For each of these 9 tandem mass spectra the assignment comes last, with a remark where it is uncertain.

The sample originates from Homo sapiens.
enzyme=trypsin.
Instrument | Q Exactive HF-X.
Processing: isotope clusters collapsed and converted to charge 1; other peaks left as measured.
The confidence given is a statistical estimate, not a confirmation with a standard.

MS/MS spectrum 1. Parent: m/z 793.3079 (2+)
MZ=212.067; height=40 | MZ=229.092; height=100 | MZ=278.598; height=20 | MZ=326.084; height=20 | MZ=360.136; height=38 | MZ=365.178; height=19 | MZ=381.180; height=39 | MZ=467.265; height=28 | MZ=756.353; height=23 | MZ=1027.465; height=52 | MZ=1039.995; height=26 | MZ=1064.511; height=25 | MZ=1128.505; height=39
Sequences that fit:
- NNMTAS(ph)MFDLSM(ox)K	90%
Molecular formula: C61H101N16O25PS3
Fragment annotation:
229.09,b2
1027.47,y9-98
212.07,b2-17
1128.51,y10-98
381.18,y3
360.14,b3
756.35,y6

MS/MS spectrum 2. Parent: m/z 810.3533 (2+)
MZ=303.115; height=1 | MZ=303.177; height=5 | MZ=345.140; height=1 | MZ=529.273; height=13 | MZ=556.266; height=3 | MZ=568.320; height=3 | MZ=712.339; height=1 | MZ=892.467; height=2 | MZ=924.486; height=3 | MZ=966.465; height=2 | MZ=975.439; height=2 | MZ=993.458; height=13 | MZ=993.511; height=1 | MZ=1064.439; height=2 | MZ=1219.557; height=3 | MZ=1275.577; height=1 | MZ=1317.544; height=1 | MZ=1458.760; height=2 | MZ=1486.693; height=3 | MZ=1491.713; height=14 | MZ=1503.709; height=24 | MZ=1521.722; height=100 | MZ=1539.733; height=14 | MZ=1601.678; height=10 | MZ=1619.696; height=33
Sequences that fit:
- C(cam)AAPRPPSSS(ph)PEQR	75%
- C(cam)AAPRPPS(ph)SSPEQR	10%
- C(cam)AAPRPPSS(ph)SPEQR	5%
These differ only in where the modification sits.
Fragment annotation (top candidate):
1619.70,p
993.46,b10-98
529.27,y4
303.18,y2
556.27,b5
1219.56,b12-98
966.47,y9-98
1064.44,y9
303.12,b3

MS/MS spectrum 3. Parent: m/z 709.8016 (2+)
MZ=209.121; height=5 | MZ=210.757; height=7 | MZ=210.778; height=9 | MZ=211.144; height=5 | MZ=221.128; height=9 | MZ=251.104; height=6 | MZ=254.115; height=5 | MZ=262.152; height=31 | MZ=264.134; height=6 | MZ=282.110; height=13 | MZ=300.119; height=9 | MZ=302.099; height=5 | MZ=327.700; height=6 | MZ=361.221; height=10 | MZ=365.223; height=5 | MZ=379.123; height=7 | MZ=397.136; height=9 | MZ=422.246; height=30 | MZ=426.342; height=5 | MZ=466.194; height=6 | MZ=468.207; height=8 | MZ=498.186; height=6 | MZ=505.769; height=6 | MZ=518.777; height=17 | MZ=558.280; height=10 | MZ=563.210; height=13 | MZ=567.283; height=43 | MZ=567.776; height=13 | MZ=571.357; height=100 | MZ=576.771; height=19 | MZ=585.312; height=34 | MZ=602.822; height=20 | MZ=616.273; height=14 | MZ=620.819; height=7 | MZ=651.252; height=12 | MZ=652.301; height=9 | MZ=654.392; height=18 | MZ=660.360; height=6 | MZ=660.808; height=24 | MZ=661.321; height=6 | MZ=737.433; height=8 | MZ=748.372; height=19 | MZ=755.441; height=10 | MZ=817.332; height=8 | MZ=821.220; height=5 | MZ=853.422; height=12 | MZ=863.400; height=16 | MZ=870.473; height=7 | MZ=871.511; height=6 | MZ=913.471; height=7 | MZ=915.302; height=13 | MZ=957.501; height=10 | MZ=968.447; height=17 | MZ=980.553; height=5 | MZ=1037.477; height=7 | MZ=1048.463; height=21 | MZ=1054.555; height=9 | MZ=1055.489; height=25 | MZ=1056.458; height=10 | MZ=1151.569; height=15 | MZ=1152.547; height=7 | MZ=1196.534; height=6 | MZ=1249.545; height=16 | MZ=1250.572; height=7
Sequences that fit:
- VS(ph)PSDTT(ph)PLVSR	98%
Molecular formula: C53H93N15O26P2
Fragment annotation:
571.36,y5
262.15,y2
1055.49,y9
576.77,y10(2+)
654.39,y6-98
968.45,y8
282.11,int PSD-18
853.42,y7
957.50,y9-98
361.22,y3
755.44,y7-98
1054.56,y10-98
300.12,int PSD
468.21,b5-98
1037.48,y9-18
870.47,y8-98
1152.55,y10
327.70,y6-98(2+)

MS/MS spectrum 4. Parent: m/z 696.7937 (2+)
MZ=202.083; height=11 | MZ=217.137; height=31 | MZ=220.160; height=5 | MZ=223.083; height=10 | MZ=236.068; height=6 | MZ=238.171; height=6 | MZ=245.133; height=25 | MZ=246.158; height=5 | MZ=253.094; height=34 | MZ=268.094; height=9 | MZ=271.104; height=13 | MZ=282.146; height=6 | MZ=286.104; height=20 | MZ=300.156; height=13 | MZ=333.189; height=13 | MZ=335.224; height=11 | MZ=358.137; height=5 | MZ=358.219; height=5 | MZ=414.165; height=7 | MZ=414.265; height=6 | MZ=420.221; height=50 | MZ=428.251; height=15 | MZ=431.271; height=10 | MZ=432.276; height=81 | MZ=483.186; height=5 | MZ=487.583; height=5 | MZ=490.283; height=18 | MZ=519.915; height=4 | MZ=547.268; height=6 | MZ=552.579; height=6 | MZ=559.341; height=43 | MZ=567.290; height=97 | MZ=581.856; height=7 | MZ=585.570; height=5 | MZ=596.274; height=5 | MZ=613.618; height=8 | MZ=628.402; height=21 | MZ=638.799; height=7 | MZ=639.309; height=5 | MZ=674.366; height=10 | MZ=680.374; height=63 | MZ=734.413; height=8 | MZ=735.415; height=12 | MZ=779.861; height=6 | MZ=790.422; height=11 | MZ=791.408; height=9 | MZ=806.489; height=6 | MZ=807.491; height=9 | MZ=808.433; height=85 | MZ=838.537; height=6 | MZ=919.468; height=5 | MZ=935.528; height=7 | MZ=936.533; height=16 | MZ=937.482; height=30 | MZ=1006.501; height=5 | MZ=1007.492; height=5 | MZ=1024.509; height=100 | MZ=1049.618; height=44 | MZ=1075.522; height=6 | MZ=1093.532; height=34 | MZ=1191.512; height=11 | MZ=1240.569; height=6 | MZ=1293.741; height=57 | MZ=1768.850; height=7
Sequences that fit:
- NSS(ph)SEQLFSSAR	98%
Molecular formula: C53H86N17O25P
Fragment annotation:
1024.51,y9
567.29,y5
808.43,y7
680.37,y6
420.22,y4
1093.53,y10-98
937.48,y8
271.10,b3-98
333.19,y3
202.08,b2
790.42,y7-18
1191.51,y10
791.41,y7-17
547.27,y10-98(2+)
919.47,y8-18
1007.49,y9-17
358.14,b4-98
1006.50,y9-18
246.16,y2

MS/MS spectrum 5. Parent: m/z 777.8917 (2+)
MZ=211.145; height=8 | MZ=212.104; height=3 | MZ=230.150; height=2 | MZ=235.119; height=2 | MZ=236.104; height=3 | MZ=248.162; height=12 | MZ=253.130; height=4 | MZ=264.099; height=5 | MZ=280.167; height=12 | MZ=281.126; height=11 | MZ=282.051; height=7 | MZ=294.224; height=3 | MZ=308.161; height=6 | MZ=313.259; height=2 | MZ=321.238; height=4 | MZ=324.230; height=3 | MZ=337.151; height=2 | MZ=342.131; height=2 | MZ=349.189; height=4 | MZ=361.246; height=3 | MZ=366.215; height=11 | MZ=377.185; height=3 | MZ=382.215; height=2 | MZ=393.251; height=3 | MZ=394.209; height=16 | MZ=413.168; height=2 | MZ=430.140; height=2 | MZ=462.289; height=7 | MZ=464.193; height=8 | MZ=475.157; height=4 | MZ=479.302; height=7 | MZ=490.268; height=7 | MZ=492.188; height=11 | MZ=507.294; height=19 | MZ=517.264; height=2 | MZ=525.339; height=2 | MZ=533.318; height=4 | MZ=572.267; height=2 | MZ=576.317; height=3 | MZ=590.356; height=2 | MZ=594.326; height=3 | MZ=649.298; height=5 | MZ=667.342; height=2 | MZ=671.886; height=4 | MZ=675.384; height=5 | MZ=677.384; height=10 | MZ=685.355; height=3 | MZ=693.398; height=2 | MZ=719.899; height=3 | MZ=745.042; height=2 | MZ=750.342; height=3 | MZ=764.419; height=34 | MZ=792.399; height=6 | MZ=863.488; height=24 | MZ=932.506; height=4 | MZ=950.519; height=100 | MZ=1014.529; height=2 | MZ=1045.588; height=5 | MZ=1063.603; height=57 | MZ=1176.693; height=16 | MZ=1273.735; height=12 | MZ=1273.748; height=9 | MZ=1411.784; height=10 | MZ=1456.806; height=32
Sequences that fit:
- NS(ph)PLLSVSSQTITK	99%
Molecular formula: C63H112N17O26P
Fragment annotation:
950.52,y9
1063.60,y10
764.42,y7
863.49,y8
507.29,b5-98
1176.69,y11
394.21,b4-98
248.16,y2
1273.74,y12
281.13,b3-98
492.19,b4
677.38,y6
211.15,int PL
464.19,a4
282.05,b2
462.29,y4
1045.59,y10-18
475.16,b4-17
932.51,y9-18
671.89,y13-98(2+)
361.25,y3
594.33,b6-98
324.23,int PLL
693.40,b7-98
590.36,y5
230.15,y2-18

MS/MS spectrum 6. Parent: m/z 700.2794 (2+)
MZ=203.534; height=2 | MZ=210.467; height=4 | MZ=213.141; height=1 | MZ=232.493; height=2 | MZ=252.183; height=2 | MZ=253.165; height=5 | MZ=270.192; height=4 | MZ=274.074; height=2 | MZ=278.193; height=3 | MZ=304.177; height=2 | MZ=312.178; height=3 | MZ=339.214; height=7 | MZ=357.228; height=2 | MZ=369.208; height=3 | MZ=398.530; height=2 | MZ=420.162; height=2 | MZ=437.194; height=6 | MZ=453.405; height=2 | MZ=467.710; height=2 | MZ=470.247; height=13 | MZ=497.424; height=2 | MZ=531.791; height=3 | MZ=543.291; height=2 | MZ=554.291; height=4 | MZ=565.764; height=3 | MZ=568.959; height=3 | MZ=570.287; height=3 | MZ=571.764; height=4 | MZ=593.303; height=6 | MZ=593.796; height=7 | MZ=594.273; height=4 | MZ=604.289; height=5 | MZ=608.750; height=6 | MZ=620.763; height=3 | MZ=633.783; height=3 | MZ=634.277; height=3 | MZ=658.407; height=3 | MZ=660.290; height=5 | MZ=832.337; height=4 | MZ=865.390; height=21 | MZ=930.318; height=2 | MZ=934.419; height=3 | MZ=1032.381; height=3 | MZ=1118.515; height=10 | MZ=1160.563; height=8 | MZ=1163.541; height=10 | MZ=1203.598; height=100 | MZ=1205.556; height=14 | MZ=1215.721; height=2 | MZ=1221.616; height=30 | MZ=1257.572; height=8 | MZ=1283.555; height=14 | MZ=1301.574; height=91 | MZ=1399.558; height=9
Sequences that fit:
- LRS(ph)PS(ph)NDSAHR	90%
Molecular formula: C49H84N20O24P2
Fragment annotation:
865.39,y8-98
470.25,y4
1399.56,p
339.21,b3-98
437.19,b3
253.17,b2-17
270.19,b2
832.34,b7-98
312.18,y2
1032.38,y9-98
930.32,b7
252.18,b2-18
420.16,b3-17

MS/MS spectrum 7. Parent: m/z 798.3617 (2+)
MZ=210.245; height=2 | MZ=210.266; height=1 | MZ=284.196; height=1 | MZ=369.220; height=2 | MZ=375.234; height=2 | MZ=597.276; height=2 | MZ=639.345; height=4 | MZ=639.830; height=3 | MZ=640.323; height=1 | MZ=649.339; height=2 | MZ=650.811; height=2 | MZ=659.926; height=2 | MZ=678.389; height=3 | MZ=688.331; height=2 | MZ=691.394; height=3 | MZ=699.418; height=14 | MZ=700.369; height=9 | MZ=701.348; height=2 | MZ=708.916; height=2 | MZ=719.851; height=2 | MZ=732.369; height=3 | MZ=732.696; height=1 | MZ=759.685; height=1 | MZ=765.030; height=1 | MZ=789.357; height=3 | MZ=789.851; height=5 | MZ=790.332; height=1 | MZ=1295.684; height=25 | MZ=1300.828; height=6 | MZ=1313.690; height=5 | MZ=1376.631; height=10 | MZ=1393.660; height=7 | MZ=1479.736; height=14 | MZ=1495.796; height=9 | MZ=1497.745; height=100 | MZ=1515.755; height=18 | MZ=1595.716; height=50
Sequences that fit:
- SDQRENS(ph)PVQSIR	85%
Molecular formula: C60H103N22O27P
Fragment annotation:
1595.72,p
1295.68,y11-98
699.42,y6
1376.63,y11-17
1393.66,y11
789.85,p-17(2+)
789.36,p-18(2+)
688.33,y11-18(2+)
375.23,y3

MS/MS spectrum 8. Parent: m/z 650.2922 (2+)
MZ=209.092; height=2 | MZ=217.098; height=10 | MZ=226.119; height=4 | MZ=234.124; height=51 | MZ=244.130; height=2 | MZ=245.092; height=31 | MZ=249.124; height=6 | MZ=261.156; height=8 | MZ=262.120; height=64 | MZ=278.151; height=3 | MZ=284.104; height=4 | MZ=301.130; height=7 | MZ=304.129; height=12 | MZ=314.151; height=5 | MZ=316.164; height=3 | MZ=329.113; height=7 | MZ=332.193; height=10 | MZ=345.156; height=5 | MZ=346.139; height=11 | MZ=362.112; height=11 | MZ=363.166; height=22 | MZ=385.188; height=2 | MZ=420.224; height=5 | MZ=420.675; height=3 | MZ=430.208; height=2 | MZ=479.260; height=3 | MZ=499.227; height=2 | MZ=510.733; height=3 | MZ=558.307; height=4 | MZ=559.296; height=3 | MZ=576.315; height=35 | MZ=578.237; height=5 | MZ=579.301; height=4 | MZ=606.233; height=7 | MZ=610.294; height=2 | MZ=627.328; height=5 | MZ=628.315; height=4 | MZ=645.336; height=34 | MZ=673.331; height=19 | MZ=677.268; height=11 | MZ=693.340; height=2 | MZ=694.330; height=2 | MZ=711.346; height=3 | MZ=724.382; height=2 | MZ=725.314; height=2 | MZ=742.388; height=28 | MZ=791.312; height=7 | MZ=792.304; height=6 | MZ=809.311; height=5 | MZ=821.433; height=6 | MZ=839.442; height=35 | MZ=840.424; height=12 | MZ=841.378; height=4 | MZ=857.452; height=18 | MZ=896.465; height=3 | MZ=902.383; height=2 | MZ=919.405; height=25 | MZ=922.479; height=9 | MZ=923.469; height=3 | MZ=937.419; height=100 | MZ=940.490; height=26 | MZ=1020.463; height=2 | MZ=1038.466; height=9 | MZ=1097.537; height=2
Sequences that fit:
- NFTPPS(ph)PFANK	99%
Molecular formula: C57H83N14O19P
Fragment annotation:
937.42,y8
262.12,b2
234.12,a2
576.32,y5
839.44,y8-98
645.34,y6-98
245.09,b2-17
742.39,y7-98
940.49,y9-98
919.41,y8-18
363.17,b3
677.27,int PPS(ph)PFA
362.11,int PPS(ph)
346.14,b3-17
332.19,y3
1038.47,y9
261.16,y2
606.23,int PPS(ph)PF
249.12,int FT
345.16,b3-18
420.22,y8-98(2+)
510.73,y9-18(2+)
479.26,y4
316.16,int PFA
1020.46,y9-18
244.13,y2-17
430.21,int PFAN

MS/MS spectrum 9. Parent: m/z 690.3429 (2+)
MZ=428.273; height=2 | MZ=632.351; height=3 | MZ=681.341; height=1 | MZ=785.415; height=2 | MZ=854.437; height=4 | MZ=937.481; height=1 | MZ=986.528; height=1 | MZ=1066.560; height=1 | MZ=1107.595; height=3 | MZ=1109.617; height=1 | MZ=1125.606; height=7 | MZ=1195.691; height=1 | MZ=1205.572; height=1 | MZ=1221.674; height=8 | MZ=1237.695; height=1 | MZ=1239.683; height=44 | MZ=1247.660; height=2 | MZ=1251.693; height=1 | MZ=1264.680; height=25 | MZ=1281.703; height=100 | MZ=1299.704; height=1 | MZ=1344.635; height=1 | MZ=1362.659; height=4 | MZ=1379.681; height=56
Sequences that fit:
- (ac)-ASLEVSRS(ph)PRR	90%
Molecular formula: C53H95N20O21P
Fragment annotation:
1379.68,p
854.44,b8-98
1107.60,b10-98
428.27,y3
785.42,b7
1205.57,b10
681.34,p-18(2+)
937.48,y7